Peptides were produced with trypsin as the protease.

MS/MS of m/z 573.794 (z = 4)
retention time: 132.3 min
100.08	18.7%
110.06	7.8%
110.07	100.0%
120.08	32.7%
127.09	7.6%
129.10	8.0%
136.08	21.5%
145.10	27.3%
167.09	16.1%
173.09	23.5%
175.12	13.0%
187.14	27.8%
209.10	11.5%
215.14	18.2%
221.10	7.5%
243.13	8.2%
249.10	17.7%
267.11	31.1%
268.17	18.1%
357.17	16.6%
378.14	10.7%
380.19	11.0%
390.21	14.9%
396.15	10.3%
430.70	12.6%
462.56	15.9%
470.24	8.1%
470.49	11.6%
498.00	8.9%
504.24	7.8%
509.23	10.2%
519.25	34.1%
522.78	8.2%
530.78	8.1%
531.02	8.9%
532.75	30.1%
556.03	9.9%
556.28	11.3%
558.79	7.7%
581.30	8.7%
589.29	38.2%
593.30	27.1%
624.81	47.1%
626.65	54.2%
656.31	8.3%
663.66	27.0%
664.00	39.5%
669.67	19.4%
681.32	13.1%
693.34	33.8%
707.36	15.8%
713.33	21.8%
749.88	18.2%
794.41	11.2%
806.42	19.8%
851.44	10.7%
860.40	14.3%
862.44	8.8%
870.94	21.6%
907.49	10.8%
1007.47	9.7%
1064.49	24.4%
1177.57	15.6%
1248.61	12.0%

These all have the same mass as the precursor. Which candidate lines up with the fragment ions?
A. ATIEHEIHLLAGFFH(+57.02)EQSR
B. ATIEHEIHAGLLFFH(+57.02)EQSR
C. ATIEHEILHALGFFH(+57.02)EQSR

It is C, ATIEHEILHALGFFH(+57.02)EQSR.

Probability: 0.90
Fragment matches:
  110.07 Imm-H
  120.08 Imm-F
  145.10 a2
  173.09 b2
  175.12 y1
  187.14 int. TI-28
  209.10 int. HA
  215.14 int. TI
  243.13 int. IE
  249.10 int. EH-18
  267.11 int. EH
  268.17 b3-18
  357.17 y5(2+)
  378.14 int. EHE-18
  380.19 int. IEH
  390.21 y3
  396.15 int. EHE
  430.70 y6(2+)
  462.56 y11(3+)
  504.24 y7(2+)
  509.23 int. IEHE
  519.25 y4
  522.78 b9(2+)
  530.78 y17(4+)
  531.02 y17(4+) M+1
  532.75 y8(2+)
  556.03 y18(4+)
  556.28 y18(4+) M+1
  589.29 y9(2+)
  624.81 y10(2+)
  626.65 y15(3+)
  669.67 y16(3+)
  681.32 b6
  693.34 y11(2+)
  707.36 y17(3+)
  713.33 y5
  749.88 y12(2+)
  794.41 b7
  806.42 y13(2+)
  860.40 y6
  862.44 y14-17(2+)
  870.94 y14(2+)
  907.49 b8
  1007.47 y7
  1064.49 y8
  1177.57 y9
  1248.61 y10